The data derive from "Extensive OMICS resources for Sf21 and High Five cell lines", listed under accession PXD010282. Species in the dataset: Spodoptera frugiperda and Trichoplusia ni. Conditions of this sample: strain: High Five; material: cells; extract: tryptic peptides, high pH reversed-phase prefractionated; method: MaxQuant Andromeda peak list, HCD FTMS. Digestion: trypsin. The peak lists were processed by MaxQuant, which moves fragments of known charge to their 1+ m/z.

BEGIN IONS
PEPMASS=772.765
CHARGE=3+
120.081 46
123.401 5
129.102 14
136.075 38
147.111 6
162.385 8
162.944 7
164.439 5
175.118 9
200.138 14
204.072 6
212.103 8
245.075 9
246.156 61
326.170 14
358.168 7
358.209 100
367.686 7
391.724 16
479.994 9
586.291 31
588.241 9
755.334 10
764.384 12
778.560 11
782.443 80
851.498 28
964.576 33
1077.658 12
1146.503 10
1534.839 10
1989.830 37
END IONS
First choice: LAAKPQLELIDENVPDLVPNK
Certainty: 90%
Modified residues: none
Calculated monoisotopic mass: 2315.2737 Da
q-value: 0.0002
Stretches of unproven order: L1-E8, D11-V14, P15-V18, P19-N20
Fragment matches: 147.11 y1, 358.21 y3, 782.44 y7, 391.72 y7²⁺, 851.50 b8, 964.58 b9, 1077.66 b10, 1534.84 b14, 129.10 y1-H2O, 200.14 int(AK), 212.10 int(PN), 245.08 int(DE), 326.17 int(PDL)